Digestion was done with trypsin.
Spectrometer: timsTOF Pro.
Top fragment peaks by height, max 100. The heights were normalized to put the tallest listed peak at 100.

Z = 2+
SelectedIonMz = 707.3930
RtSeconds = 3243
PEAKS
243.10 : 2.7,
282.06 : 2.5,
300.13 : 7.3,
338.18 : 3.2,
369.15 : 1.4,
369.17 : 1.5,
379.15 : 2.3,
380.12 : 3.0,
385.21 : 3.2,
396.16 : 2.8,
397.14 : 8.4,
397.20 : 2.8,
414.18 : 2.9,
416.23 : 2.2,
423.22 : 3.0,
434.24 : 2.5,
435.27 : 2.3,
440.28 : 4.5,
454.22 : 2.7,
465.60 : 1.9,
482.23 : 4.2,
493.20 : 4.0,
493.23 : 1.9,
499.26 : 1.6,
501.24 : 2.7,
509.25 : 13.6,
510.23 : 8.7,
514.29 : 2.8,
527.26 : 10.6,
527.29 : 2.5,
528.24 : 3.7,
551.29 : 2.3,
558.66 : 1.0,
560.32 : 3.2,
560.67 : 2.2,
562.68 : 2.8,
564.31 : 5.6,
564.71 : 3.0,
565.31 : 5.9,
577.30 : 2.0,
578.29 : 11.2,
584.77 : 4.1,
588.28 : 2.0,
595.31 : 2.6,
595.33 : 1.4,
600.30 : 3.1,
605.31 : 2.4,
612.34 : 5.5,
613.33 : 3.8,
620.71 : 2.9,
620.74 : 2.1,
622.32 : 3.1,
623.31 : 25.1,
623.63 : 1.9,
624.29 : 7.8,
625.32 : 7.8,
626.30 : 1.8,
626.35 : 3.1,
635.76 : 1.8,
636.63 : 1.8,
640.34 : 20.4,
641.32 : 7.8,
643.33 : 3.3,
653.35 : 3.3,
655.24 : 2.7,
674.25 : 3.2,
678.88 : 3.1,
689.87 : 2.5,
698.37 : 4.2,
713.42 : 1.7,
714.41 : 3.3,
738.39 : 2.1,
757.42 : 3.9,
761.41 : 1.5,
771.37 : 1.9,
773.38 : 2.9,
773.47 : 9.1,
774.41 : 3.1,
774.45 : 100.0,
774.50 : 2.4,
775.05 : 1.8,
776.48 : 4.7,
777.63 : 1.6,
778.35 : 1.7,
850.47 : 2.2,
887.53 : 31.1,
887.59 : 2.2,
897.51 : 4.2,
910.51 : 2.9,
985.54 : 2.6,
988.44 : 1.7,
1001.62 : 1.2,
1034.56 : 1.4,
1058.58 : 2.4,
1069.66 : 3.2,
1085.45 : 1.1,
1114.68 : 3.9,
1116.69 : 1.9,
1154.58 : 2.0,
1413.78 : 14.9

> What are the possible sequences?
GGGQNLLPIQ[+0.9840]FLR (almost certain)

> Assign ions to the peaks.
300.13 [b4], 396.16 [b5-H2O], 397.14 [b5-NH3], 414.18 [b5], 435.27 [y3], 499.26 [a6], 509.25 [b6-H2O], 510.23 [b6-NH3], 527.26 [b6], 564.31 [y4], 612.34 [a7], 622.32 [b7-H2O], 623.31 [b7-NH3], 640.34 [b7], 678.88 [y12²⁺], 757.42 [y6-NH3], 774.45 [y6], 850.47 [b9], 887.53 [y7], 1114.68 [y9], 1413.78 [precursor]

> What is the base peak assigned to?
m/z 774.45, ion y6, the last 6 residues (PIQFLR), charge 1+.

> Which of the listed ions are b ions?
b4, b5, b6, b7 and b9.